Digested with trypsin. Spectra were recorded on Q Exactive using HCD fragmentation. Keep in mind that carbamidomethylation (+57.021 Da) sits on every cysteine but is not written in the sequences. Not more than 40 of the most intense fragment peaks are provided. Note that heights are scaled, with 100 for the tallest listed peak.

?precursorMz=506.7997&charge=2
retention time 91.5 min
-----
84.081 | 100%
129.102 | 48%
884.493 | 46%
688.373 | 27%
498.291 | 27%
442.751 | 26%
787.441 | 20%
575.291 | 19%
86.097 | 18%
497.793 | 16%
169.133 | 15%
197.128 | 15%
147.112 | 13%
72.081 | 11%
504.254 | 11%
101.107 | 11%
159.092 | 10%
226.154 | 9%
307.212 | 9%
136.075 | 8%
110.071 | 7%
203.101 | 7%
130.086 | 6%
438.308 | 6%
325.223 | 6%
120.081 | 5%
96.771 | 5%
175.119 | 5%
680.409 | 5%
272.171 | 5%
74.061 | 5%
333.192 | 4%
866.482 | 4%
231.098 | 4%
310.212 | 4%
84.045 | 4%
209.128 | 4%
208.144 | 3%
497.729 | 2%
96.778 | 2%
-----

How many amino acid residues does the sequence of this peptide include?
A total of 9 residues.

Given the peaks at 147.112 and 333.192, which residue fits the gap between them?
The spacing of 186.080 matches tryptophan (W), whose residue mass is 186.079.

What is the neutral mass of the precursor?
Taking the proton mass 1.00728 off the m/z and then multiplying by 2 gives 1011.585 Da.

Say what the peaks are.
147.112: y1
333.192: y2
504.254: y4
575.291: y5
688.373: y6
787.441: y7
884.493: y8
442.751: y8(2+)
226.154: b2
325.223: b3
438.308: b4
680.409: b7
866.482: b8
129.102: y1-H2O
130.086: y1-NH3
208.144: b2-H2O
209.128: b2-NH3
307.212: b3-H2O
101.107: a1
497.793: precursor-H2O(2+)
498.291: precursor-NH3(2+)
169.133: internal-PV-CO
197.128: internal-PV
310.212: internal-PVI
72.081: Imm-V
84.081: Imm-K-NH3
86.097: Imm-L/I
159.092: Imm-W

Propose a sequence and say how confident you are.
KPVIAGNWK
Match confidence: very high, 99%
Competing matches: none close

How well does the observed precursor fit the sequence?
Theoretical m/z = 506.8006, thus error = -1.7 ppm.

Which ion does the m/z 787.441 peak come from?
The ion at m/z 787.441 is y7, corresponding to the last 7 residues (VIAGNWK), charge 1+.

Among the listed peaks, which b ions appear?
b2, b3, b4, b7 and b8.